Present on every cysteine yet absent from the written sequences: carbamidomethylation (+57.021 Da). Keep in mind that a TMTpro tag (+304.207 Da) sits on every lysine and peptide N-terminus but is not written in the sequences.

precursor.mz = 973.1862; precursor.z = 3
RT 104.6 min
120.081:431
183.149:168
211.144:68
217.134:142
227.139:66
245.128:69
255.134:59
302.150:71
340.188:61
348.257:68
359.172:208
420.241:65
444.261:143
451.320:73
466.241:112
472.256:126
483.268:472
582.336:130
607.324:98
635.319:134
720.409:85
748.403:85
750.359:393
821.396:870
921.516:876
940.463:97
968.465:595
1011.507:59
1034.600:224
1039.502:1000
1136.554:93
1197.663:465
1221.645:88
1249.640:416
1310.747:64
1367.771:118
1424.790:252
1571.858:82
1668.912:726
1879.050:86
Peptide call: DSGGEAFAPIPFGGIYLPLEVPPNR
Posterior probability: 0.99
Modifications: only the fixed ones; Precursor error: +0.7 ppm; Backbone bonds with an ion: 16 of 24; Order taken from the database: S2-E5, P18-E20, P22-R25
Peak assignments:
120.081:431 Imm-F
183.149:168 internal-PI-CO
211.144:68 internal-PI
217.134:142 internal-PF-CO
227.139:66 ?
245.128:69 internal-PF
255.134:59 ?
302.150:71 internal-PFG
340.188:61 internal-PLE
348.257:68 ?
359.172:208 internal-PFGG
420.241:65 b1
444.261:143 ?
451.320:73 ?
466.241:112 y4-NH3
472.256:126 internal-PFGGI
483.268:472 y4
582.336:130 y5
607.324:98 ?
635.319:134 internal-PFGGIY
720.409:85 ?
748.403:85 ?
750.359:393 b5
821.396:870 b6
921.516:876 y8
940.463:97 ?
968.465:595 b7
1011.507:59 a8
1034.600:224 y9
1039.502:1000 b8
1136.554:93 b9
1197.663:465 y10
1221.645:88 a10
1249.640:416 b10
1310.747:64 y11
1367.771:118 y12
1424.790:252 y13
1571.858:82 y14
1668.912:726 y15
1879.050:86 y17

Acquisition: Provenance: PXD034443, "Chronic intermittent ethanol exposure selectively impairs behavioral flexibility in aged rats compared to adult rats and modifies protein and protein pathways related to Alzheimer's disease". Sample from Rattus norvegicus. Experimental condition: material: hippocampus; time: aged (70 weeks old at start); tmt mix: ethanol gavage and water gavage rats; fraction: 7. The protease used was trypsin. MS used: Q Exactive HF.